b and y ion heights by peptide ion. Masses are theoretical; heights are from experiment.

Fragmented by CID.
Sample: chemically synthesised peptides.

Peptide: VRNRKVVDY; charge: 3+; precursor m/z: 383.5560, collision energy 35
- [182.081,210] "y1"
- [185.614,1] "b3²⁺"
- [256.177,3] "b2"
- [263.664,5] "b4²⁺"
- [297.108,62] "y2"
- [312.174,2] "y5²⁺"
- [327.712,13] "b5²⁺"
- [370.220,10] "b3"
- [390.224,1] "y6²⁺"
- [396.177,3] "y3"
- [426.780,172] "b7²⁺"
- [447.246,6] "y7²⁺"
- [484.293,1000] "b8²⁺"
- [495.245,3] "y4"
- [525.296,2] "y8²⁺"
- [526.321,3] "b4"
- [623.340,2] "y5"
- [654.416,1] "b5"
- [753.484,1] "b6"
- [779.441,1] "y6"
- [852.553,1] "b7"

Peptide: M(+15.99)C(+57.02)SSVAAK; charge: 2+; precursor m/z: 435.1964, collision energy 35
- [147.113,107] "y1"
- [218.150,237] "y2"
- [289.187,307] "y3"
- [308.073,305] "b2"
- [361.679,72] "y7²⁺"
- [388.255,95] "y4"
- [395.105,45] "b3"
- [475.287,175] "y5"
- [562.320,1000] "y6"
- [581.206,12] "b5"
- [722.350,177] "y7"
- [723.280,11] "b7"

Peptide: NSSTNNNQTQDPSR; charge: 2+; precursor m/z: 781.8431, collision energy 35
- [359.204,954] "y3"
- [474.231,831] "y4"
- [530.244,88] "y9²⁺"
- [587.266,86] "y10²⁺"
- [602.289,305] "y5"
- [618.248,28] "b6"
- [681.306,284] "y12²⁺"
- [703.337,1000] "y6"
- [724.822,119] "y13²⁺"
- [732.291,154] "b7"
- [831.396,116] "y7"
- [860.349,230] "b8"
- [945.438,294] "y8"
- [961.397,55] "b9"
- [1059.481,341] "y9"
- [1089.456,248] "b10"
- [1173.524,197] "y10"
- [1204.483,393] "b11"
- [1274.572,170] "y11"
- [1388.567,19] "b13"

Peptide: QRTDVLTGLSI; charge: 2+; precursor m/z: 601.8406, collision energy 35
- [219.134,299] "y2"
- [285.167,17] "b2"
- [332.218,21] "y3"
- [357.201,31] "b6²⁺"
- [386.215,11] "b3"
- [389.239,58] "y4"
- [436.235,80] "b8²⁺"
- [490.287,223] "y5"
- [492.777,515] "b9²⁺"
- [501.242,91] "b4"
- [536.293,1000] "b10²⁺"
- [537.811,12] "y10²⁺"
- [702.440,9] "y7"
- [713.394,265] "b6"
- [814.442,194] "b7"
- [871.463,113] "b8"
- [918.514,16] "y9"
- [984.547,660] "b9"
- [1071.579,31] "b10"

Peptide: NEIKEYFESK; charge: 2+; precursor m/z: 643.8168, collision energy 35
- [234.145,325] "y2"
- [244.093,232] "b2"
- [337.163,2] "y5²⁺"
- [357.177,370] "b3"
- [363.187,58] "y3"
- [465.732,58] "y7²⁺"
- [485.272,26] "b4"
- [510.256,181] "y4"
- [522.274,754] "y8²⁺"
- [527.248,18] "b8²⁺"
- [570.764,11] "b9²⁺"
- [586.795,79] "y9²⁺"
- [614.314,167] "b5"
- [673.319,334] "y5"
- [777.378,81] "b6"
- [802.362,843] "y6"
- [924.446,86] "b7"
- [930.457,1000] "y7"
- [1043.541,607] "y8"
- [1053.489,469] "b8"
- [1140.521,72] "b9"
- [1172.583,2] "y9"

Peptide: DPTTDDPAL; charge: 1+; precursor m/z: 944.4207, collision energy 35
- [300.192,52] "y3"
- [314.135,41] "b3"
- [415.182,144] "b4"
- [415.219,144] "y4"
- [530.209,199] "b5"
- [530.246,199] "y5"
- [631.293,73] "y6"
- [645.236,1000] "b6"
- [732.341,62] "y7"
- [742.289,67] "b7"
- [813.326,480] "b8"
- [829.394,47] "y8"

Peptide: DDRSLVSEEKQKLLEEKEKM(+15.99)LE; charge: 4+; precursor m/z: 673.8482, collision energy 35
- [194.085,3] "b3²⁺"
- [231.061,8] "b2"
- [261.145,238] "y2"
- [265.142,3] "y6³⁺"
- [294.143,4] "b5²⁺"
- [308.157,3] "y7³⁺"
- [333.162,11] "y5²⁺"
- [343.677,63] "b6²⁺"
- [351.171,36] "y8³⁺"
- [387.162,32] "b3"
- [387.191,32] "b10³⁺"
- [387.193,32] "b7²⁺"
- [397.210,99] "y6²⁺"
- [408.180,52] "y3"
- [429.877,151] "b11³⁺"
- [451.714,30] "b8²⁺"
- [461.731,216] "y7²⁺"
- [469.258,22] "y11³⁺"
- [472.576,55] "b12³⁺"
- [474.194,128] "b4"
- [510.270,46] "b13³⁺"
- [511.945,88] "y12³⁺"
- [516.236,11] "b9²⁺"
- [526.252,86] "y8²⁺"
- [536.275,145] "y4"
- [547.965,77] "b14³⁺"
- [554.643,303] "y13³⁺"
- [580.283,96] "b10²⁺"
- [582.794,131] "y9²⁺"
- [587.278,464] "b5"
- [590.979,124] "b15³⁺"
- [597.657,588] "y14³⁺"
- [633.993,103] "b16³⁺"
- [639.336,124] "y10²⁺"
- [640.671,436] "y15³⁺"
- [644.312,200] "b11²⁺"
- [665.317,852] "y5"
- [686.347,417] "b6"
- [702.705,22] "y17³⁺"
- [703.384,178] "y11²⁺"
- [708.360,178] "b12²⁺"
- [719.706,174] "b18³⁺"
- [740.399,108] "y18³⁺"
- [762.404,417] "b19³⁺"
- [764.902,113] "b13²⁺"
- [767.413,377] "y12²⁺"
- [769.410,91] "y19³⁺"
- [773.379,434] "b7"
- [793.412,183] "y6"
- [811.416,281] "b20³⁺"
- [821.444,265] "y20³⁺"
- [821.444,265] "b14²⁺"
- [831.461,117] "y13²⁺"
- [849.111,651] "b21³⁺"
- [885.965,1000] "b15²⁺"
- [895.982,139] "y14²⁺"
- [902.421,512] "b8"
- [922.455,161] "y7"
- [950.487,271] "b16²⁺"
- [1004.019,193] "y16²⁺"
- [1014.534,46] "b17²⁺"
- [1031.464,259] "b9"
- [1051.498,89] "y8"
- [1053.554,29] "y17²⁺"
- [1079.055,42] "b18²⁺"
- [1143.103,31] "b19²⁺"
- [1153.612,3] "y19²⁺"
- [1159.559,134] "b10"
- [1164.582,59] "y9"
- [1216.620,12] "b20²⁺"
- [1277.666,14] "y10"
- [1287.618,18] "b11"
- [1289.176,3] "y21²⁺"
- [1405.761,13] "y11"
- [1415.713,7] "b12"
- [1528.797,5] "b13"

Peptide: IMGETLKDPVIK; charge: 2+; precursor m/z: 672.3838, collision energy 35
- [245.132,33] "b2"
- [260.197,81] "y2"
- [302.153,32] "b3"
- [350.224,6] "y6²⁺"
- [359.265,39] "y3"
- [387.215,7] "b7²⁺"
- [431.196,10] "b4"
- [456.318,1000] "y4"
- [457.289,199] "y8²⁺"
- [493.255,12] "b9²⁺"
- [532.244,38] "b5"
- [542.789,54] "b10²⁺"
- [550.322,141] "y10²⁺"
- [571.345,122] "y5"
- [599.331,48] "b11²⁺"
- [615.842,140] "y11²⁺"
- [699.440,95] "y6"
- [773.423,55] "b7"
- [812.524,65] "y7"
- [888.450,965] "b8"
- [913.572,99] "y8"
- [985.502,39] "b9"
- [1042.614,17] "y9"
- [1084.571,137] "b10"
- [1099.636,128] "y10"
- [1197.655,171] "b11"

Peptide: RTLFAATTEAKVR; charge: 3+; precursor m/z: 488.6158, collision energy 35
- [175.119,111] "y1"
- [186.124,5] "b3²⁺"
- [201.645,23] "y3²⁺"
- [237.163,195] "y4²⁺"
- [258.156,9] "b2"
- [259.658,15] "b4²⁺"
- [274.187,240] "y2"
- [295.176,74] "b5²⁺"
- [301.685,53] "y5²⁺"
- [330.695,108] "b6²⁺"
- [352.208,396] "y6²⁺"
- [371.240,152] "b3"
- [381.219,140] "b7²⁺"
- [402.282,854] "y3"
- [402.732,854] "y7²⁺"
- [431.743,19] "b8²⁺"
- [438.251,173] "y8²⁺"
- [473.319,917] "y4"
- [496.264,10] "b9²⁺"
- [518.309,326] "b4"
- [531.783,20] "b10²⁺"
- [547.304,36] "y10²⁺"
- [589.346,842] "b5"
- [595.830,28] "b11²⁺"
- [602.362,909] "y5"
- [645.364,234] "b12²⁺"
- [654.370,139] "y12²⁺"
- [660.383,1000] "b6"
- [703.410,926] "y6"
- [761.430,314] "b7"
- [804.457,305] "y7"
- [862.478,116] "b8"
- [875.495,67] "y8"
- [946.532,26] "y9"
- [991.521,112] "b9"
- [1062.558,58] "b10"
- [1093.600,3] "y10"
- [1190.653,8] "b11"

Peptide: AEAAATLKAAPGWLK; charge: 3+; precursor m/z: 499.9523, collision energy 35
- [147.113,1] "y1"
- [201.087,79] "b2"
- [252.152,1] "y4²⁺"
- [260.197,2] "y2"
- [272.124,11] "b3"
- [300.679,21] "y5²⁺"
- [336.197,2] "y6²⁺"
- [343.161,9] "b4"
- [378.716,7] "b8²⁺"
- [414.198,19] "b5"
- [414.235,19] "b9²⁺"
- [435.763,16] "y8²⁺"
- [446.276,1] "y3"
- [449.753,34] "b10²⁺"
- [492.305,7] "y9²⁺"
- [503.298,1] "y4"
- [515.246,2] "b6"
- [542.829,9] "y10²⁺"
- [578.348,40] "y11²⁺"
- [600.350,61] "y5"
- [613.866,91] "y12²⁺"
- [619.830,2] "b13²⁺"
- [628.330,5] "b7"
- [649.385,1000] "y13²⁺"
- [671.388,4] "y6"
- [676.372,1] "b14²⁺"
- [713.906,44] "y14²⁺"
- [742.425,11] "y7"
- [756.425,2] "b8"
- [827.462,7] "b9"
- [870.520,1] "y8"
- [898.499,6] "b10"
- [1052.573,1] "b12"

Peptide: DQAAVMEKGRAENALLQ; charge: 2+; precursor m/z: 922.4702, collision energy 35
- [260.160,7] "y2"
- [315.130,119] "b3"
- [373.245,28] "y3"
- [386.167,156] "b4"
- [437.210,5] "b8²⁺"
- [444.282,15] "y4"
- [485.235,134] "b5"
- [486.267,40] "y9²⁺"
- [543.772,23] "b10²⁺"
- [550.315,11] "y10²⁺"
- [558.325,34] "y5"
- [579.290,25] "b11²⁺"
- [616.276,70] "b6"
- [643.812,36] "b12²⁺"
- [680.356,47] "y12²⁺"
- [687.367,23] "y6"
- [700.833,94] "b13²⁺"
- [729.890,46] "y13²⁺"
- [736.352,102] "b14²⁺"
- [745.319,83] "b7"
- [758.404,70] "y7"
- [765.409,86] "y14²⁺"
- [792.894,415] "b15²⁺"
- [800.927,111] "y15²⁺"
- [849.436,1000] "b16²⁺"
- [864.957,584] "y16²⁺"
- [873.413,124] "b8"
- [930.435,25] "b9"
- [971.527,203] "y9"
- [1086.536,125] "b10"
- [1099.622,146] "y10"
- [1157.573,109] "b11"
- [1228.664,117] "y11"
- [1286.616,144] "b12"
- [1359.705,173] "y12"
- [1400.659,47] "b13"
- [1458.773,57] "y13"
- [1471.696,39] "b14"
- [1529.810,30] "y14"
- [1584.780,32] "b15"
- [1600.848,7] "y15"
- [1697.864,30] "b16"

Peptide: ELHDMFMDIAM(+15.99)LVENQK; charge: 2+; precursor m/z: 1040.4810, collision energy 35
- [380.193,69] "b3"
- [389.214,127] "y3"
- [474.745,13] "y8²⁺"
- [495.220,126] "b4"
- [510.202,44] "b8²⁺"
- [518.257,364] "y4"
- [588.800,67] "y10²⁺"
- [602.262,25] "b10²⁺"
- [617.325,245] "y5"
- [626.260,178] "b5"
- [654.320,69] "y11²⁺"
- [675.780,117] "b11²⁺"
- [730.409,264] "y6"
- [732.322,86] "b12²⁺"
- [773.329,256] "b6"
- [781.856,111] "b13²⁺"
- [793.375,127] "y13²⁺"
- [846.378,88] "b14²⁺"
- [850.888,160] "y14²⁺"
- [877.445,516] "y7"
- [904.369,886] "b7"
- [919.418,1000] "y15²⁺"
- [948.482,480] "y8"
- [967.428,445] "b16²⁺"
- [975.960,204] "y16²⁺"
- [1019.396,573] "b8"
- [1061.566,221] "y9"
- [1132.480,336] "b9"
- [1176.593,342] "y10"
- [1203.517,199] "b10"
- [1307.633,323] "y11"
- [1350.553,190] "b11"
- [1454.702,422] "y12"
- [1463.637,198] "b12"
- [1562.705,365] "b13"
- [1585.742,379] "y13"
- [1691.748,147] "b14"
- [1700.769,153] "y14"
- [1805.791,74] "b15"
- [1837.828,106] "y15"
- [1933.849,53] "b16"

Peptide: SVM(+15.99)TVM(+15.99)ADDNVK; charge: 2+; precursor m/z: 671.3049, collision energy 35
- [246.181,16] "y2"
- [334.143,47] "b3"
- [360.224,23] "y3"
- [435.191,55] "b4"
- [454.213,7] "y8²⁺"
- [475.251,66] "y4"
- [534.259,161] "b5"
- [578.255,1000] "y10²⁺"
- [590.278,112] "y5"
- [627.789,17] "y11²⁺"
- [661.315,193] "y6"
- [681.295,30] "b6"
- [752.332,41] "b7"
- [808.351,796] "y7"
- [867.359,47] "b8"
- [907.419,133] "y8"
- [982.386,18] "b9"
- [1008.467,252] "y9"
- [1096.429,21] "b10"
- [1155.502,57] "y10"
- [1195.497,109] "b11"

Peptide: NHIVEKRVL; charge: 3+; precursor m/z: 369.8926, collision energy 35
- [126.558,1] "b2²⁺"
- [132.102,71] "y1"
- [183.100,7] "b3²⁺"
- [194.139,5] "y3²⁺"
- [231.170,28] "y2"
- [252.109,318] "b2"
- [258.187,407] "y4²⁺"
- [297.156,47] "b5²⁺"
- [322.708,81] "y5²⁺"
- [361.203,417] "b6²⁺"
- [372.242,3] "y6²⁺"
- [387.271,124] "y3"
- [428.784,1000] "y7²⁺"
- [439.254,55] "b7²⁺"
- [464.262,152] "b4"
- [488.788,144] "b8²⁺"
- [497.314,252] "y8²⁺"
- [515.366,139] "y4"
- [593.304,143] "b5"
- [644.409,76] "y5"
- [721.399,2] "b6"
- [743.477,19] "y6"